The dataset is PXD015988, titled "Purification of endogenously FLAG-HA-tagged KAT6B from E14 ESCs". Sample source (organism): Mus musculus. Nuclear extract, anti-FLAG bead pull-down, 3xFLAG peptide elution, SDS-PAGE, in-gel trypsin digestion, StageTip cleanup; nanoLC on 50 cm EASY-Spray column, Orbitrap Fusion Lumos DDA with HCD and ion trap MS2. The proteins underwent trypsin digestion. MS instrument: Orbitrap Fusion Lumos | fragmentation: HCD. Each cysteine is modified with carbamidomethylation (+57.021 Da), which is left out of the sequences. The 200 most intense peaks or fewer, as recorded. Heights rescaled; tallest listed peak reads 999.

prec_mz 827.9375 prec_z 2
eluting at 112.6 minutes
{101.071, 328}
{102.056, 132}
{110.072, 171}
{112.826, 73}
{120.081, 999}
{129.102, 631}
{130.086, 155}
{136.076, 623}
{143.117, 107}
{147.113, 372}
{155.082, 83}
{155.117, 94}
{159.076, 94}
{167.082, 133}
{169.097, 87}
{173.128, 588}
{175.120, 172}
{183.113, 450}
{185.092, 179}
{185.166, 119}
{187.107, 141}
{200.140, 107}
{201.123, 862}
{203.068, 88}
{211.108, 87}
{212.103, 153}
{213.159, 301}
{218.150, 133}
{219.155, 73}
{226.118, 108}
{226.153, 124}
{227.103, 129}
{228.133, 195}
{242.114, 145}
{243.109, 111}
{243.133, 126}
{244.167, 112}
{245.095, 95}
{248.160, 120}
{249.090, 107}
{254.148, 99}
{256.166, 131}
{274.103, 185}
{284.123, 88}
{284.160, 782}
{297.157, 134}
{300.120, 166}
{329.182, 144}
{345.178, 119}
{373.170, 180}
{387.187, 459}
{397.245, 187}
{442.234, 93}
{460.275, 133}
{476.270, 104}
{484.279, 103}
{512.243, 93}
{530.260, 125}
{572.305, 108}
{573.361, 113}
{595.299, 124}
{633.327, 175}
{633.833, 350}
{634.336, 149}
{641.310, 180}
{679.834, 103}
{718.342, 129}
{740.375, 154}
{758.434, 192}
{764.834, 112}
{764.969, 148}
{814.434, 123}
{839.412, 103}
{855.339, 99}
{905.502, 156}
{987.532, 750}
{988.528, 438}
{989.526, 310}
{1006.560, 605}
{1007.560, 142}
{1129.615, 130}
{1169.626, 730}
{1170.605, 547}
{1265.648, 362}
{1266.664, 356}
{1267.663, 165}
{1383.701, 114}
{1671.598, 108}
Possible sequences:
- LSADVYTFNALIEAK: firm
PTMs: none
Molecular formula: C76H119N17O24
Monoisotopic mass: 1653.8614 Da
Precursor mass error: -0.6 ppm
Explained intensity: 43%
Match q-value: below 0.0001
Protein: Small ribosomal subunit protein mS39 (Ptcd3, Q14C51)
Protein's organism: Mus musculus
Residues whose order the peaks leave open: L1-S2, N9-A10, I12-E13
Fragment matches: 102.056 = E immonium; 120.081 = F immonium; 129.102 = y(1)-H2O; 130.086 = y(1)-NH3; 136.076 = Y immonium; 147.113 = y(1); 173.128 = a(2); 183.113 = b(2)-H2O; 200.140 = y(2)-H2O; 201.123 = b(2); 218.150 = y(2); 244.167 = a(3); 254.148 = b(3)-H2O; 274.103 = internal SAD; 329.182 = y(3)-H2O; 373.170 = internal SADV; 387.187 = b(4); 460.275 = y(4); 573.361 = y(5); 758.434 = y(7); 905.502 = y(8); 1006.560 = y(9); 1007.560 = y(9) isotope; 1169.626 = y(10); 1383.701 = y(12)